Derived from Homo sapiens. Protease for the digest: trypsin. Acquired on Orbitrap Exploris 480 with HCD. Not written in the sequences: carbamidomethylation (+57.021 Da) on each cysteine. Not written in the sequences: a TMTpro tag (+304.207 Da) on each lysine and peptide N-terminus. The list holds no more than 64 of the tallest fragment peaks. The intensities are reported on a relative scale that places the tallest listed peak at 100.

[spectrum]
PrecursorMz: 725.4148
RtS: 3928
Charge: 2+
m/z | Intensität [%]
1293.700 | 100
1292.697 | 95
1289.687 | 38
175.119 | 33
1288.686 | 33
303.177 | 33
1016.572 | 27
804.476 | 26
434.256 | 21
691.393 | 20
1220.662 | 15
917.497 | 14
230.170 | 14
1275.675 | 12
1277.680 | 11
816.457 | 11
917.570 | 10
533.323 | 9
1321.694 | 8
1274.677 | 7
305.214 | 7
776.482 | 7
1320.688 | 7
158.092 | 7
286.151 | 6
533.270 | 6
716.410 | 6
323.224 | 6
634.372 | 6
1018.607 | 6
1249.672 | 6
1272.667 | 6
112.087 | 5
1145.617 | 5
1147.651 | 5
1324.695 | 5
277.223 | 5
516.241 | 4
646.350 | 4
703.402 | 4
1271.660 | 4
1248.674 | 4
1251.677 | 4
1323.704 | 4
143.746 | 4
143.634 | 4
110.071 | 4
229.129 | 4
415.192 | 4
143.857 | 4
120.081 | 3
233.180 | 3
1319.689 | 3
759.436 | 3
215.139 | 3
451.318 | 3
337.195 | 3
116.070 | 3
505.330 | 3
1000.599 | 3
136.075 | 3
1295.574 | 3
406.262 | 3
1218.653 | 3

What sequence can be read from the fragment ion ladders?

Precursor record: m/z 725.4148 | charge 2+ | neutral mass 1448.815 Da.

Reading from the C-terminal end, the y series starts at water plus a proton (19.018):
y1 175.119: +156.101 = R
y 303.177: +128.058 = possibly Q, or A + G (order not shown)
y 533.270: +230.093 = possibly E + T, or M + V (order not shown)
y 646.350: +113.080 = L/I
y 759.436: +113.086 = L/I
y 816.457: +57.021 = G
y 917.497: +101.040 = T
y 1016.572: +99.075 = V
How far from the last y ion to MH+? 433.25 = E with the terminal +304.21

In the b series, reading runs from the N-terminus and begins at a proton (1.007):
b1 434.256: +433.249 = E with the terminal +304.21
b2 533.323: +99.067 = V
b3 634.372: +101.049 = T
b4 691.393: +57.021 = G
b5 804.476: +113.083 = L/I
b7 1018.607: +214.131 = possibly L/I + T (order not shown)
b8 1147.651: +129.044 = possibly E
Taking water and the last b ion from MH+ leaves 284.16 = possibly Q + R (order not shown)

Joining the ladders at b 1018.607 and y 533.270: 101.05 = T

These singly charged ions give only part of the sequence: EVTGLLT[129.044][128.058]R. Mass does not tell L from I, so L stands for either.

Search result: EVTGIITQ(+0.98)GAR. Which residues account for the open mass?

129.044 Da is Q(+0.98), whose residues add up to 129.043.
128.058 Da is GA, whose residues add up to 128.059.
The peptide's calculated mass is 1448.816 Da.

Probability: 0.99
Fragment assignments: Imm-R-NH3 (112.09) | y1-NH3 (158.09) | y1 (175.12) | y2-NH3 (229.13) | y3-NH3 (286.15) | y3 (303.18) | intact tag (305.21) | a1 (406.26) | y4-NH3 (415.19) | b1 (434.26) | a2 (505.33) | y5-NH3 (516.24) | y5 (533.27) | b2 (533.32) | b3 (634.37) | y6 (646.35) | b4 (691.39) | prec-H2O++ (716.41) | y7 (759.44) | a5 (776.48) | b5 (804.48) | y8 (816.46) | y9 (917.50) | b7-H2O (1000.60) | y10 (1016.57) | b7 (1018.61) | b8 (1147.65)